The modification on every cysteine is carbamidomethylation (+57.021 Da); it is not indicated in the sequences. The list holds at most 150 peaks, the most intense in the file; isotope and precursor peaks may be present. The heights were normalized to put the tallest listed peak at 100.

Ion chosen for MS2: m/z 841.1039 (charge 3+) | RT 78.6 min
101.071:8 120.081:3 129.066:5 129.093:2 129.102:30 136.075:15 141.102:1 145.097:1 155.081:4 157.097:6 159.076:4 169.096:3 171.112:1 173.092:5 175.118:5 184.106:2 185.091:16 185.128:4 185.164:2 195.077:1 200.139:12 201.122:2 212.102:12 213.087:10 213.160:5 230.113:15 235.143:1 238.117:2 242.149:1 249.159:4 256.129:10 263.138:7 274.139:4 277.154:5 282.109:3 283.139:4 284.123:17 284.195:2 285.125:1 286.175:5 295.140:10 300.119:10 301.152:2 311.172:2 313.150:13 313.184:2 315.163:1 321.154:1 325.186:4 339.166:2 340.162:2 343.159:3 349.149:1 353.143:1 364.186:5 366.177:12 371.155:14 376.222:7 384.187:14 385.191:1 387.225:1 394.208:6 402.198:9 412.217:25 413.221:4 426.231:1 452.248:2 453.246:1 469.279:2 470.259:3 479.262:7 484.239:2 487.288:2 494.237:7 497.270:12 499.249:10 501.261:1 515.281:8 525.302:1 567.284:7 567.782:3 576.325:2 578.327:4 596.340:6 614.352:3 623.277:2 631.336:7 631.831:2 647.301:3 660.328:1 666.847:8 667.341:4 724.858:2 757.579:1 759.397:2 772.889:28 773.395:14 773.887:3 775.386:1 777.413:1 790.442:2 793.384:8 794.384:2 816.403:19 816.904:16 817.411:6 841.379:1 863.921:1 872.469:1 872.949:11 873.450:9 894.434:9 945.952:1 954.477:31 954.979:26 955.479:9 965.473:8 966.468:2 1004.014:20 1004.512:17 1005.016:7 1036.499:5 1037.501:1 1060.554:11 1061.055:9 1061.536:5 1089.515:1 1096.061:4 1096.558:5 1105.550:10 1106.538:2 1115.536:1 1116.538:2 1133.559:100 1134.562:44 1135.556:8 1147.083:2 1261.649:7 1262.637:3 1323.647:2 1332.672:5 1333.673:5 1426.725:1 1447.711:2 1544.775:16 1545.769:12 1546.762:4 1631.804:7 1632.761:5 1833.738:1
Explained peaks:
175.118,y1 +R
494.237,y4 +STM
623.277,y5 +E
793.384,y7 +GL
894.434,y8 +T
965.473,y9 +A
1036.499,y10 +A
1133.559,y11 +P
567.284,y11^2
1261.649,y12 +K
631.336,y12^2
666.847,y13^2 +A
1447.711,y14 +D
1544.775,y15 +P
772.889,y15^2
1631.804,y16 +S
816.403,y16^2
872.949,y17^2 +L
954.477,y18^2 +Y
1004.014,y19^2 +V
1060.554,y20^2 +L
1096.061,y21^2 +A
129.066,b2 +GA
230.113,b3 +T
402.198,b5 +TA
515.281,b6 +L
614.352,b7 +V
777.413,b8 +Y
775.386,y7-H2O
1115.536,y11-H2O
1116.538,y11-NH3
945.952,y18-NH3^2
212.102,b3-H2O
313.150,b4-H2O
384.187,b5-H2O
497.270,b6-H2O
596.340,b7-H2O
759.397,b8-H2O
101.071,a2
487.288,a6
141.102,internal PA-CO
145.097,internal AT-CO
155.081,internal AT-H2O
157.097,internal SP-CO
159.076,internal TG
169.096,internal PA
171.112,internal GL
173.092,internal AT
185.091,internal SP
185.128,internal AL
185.164,internal LV-CO
200.139,internal AK
201.122,internal LS
213.087,internal PD
213.160,internal LV
235.143,internal VY-CO
249.159,internal YL-CO
256.129,internal ATT-H2O
263.138,internal VY
274.139,internal ATT
277.154,internal YL
282.109,internal SPD-H2O
284.123,internal PDA
284.195,internal ALV
286.175,internal TAL
300.119,internal SPD
301.152,internal AATG
315.163,internal DAK
364.186,internal YLS
371.155,internal SPDA
376.222,internal LVY
387.225,internal TTAL
412.217,internal PDAK
136.075,imm(Y)
285.125,internal PDA 13C
385.191,b5-H2O 13C
413.221,internal PDAK 13C
567.782,y11^2 13C
773.395,y15^2 13C
794.384,y7 13C
816.904,y16^2 13C
817.411,y16^2 13C2
873.450,y17^2 13C
954.979,y18^2 13C
955.479,y18^2 13C2
966.468,y9 13C
1004.512,y19^2 13C
1005.016,y19^2 13C2
1037.501,y10 13C
1061.055,y20^2 13C
1096.558,y21^2 13C
1134.562,y11 13C
1135.556,y11 13C2
1545.769,y15 13C
1546.762,y15 13C2
Suggested sequence: GATTALVYLSPDAKPAATGLESTMR
Match confidence: high, 99%
Modifications: none
Calculated mass: 2520.2894 Da
Intensity explained: 82%
Bonds covered: 20 of 24
Neutral mass: 2520.290 Da
Order not fixed by the main ion series: G1-A2, G19-L20, S22-M24

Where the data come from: The sample: organism: Mycobacterium smegmatis; material: cell lysate immunoprecipitate; treatment: anti-FLAG pull-down; time: 12 h growth. Enzyme used for proteolysis: trypsin. Instrument = orbitrap; fragmentation = HCD.